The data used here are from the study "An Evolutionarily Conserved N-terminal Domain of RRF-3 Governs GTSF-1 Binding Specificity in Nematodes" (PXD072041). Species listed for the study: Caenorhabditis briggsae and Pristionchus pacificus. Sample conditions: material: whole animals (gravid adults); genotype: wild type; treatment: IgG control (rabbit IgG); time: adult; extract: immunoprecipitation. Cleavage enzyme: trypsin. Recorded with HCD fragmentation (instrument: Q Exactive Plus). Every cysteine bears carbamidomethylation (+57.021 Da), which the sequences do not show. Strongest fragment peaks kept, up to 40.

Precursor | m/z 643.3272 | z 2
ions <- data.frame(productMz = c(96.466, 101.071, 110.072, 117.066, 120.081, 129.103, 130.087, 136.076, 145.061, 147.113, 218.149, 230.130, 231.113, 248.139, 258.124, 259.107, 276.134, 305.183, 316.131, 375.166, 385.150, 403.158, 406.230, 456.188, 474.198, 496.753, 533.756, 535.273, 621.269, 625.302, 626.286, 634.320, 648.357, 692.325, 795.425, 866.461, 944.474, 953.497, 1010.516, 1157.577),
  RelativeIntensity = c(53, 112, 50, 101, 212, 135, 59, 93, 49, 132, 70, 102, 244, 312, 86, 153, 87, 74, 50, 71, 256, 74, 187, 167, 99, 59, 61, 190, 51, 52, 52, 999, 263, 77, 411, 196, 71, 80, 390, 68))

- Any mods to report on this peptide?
  No reportable modification.

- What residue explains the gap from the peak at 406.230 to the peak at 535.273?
  Here the gap is 129.043, a match for glutamate (E) with its residue mass of 129.043.

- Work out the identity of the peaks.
  y1 +K 147.113 | y2 +A 218.149 | y3 +S 305.183 | y4 +T 406.230 | y5 +E 535.273 | y6 +L 648.357 | y7 +F 795.425 | y8 +A 866.461 | y9 +S 953.497 | y10 +G 1010.516 | y11 +F 1157.577 | b2 +QF 276.134 | y1-H2O 129.103 | y1-NH3 130.087 | y10-H2O^2+ 496.753 | b2-H2O 258.124 | b2-NH3 259.107 | b3-NH3 316.131 | b4-NH3 403.158 | b5-NH3 474.198 | b6-NH3 621.269 | a1 101.071 | a2 248.139 | precursor-H2O^2+ 634.320 | GS-CO internal 117.066 | GS internal 145.061 | imm. F 120.081

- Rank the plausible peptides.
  {"QFGSAFLETSAK": 0.99}

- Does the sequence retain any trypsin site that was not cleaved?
  No site was missed.

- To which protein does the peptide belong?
  small monomeric GTPase (L3Y34_003512, A0AAE9ETB4, Caenorhabditis briggsae), residues 139 to 150 (other genes whose proteins hold it: 2).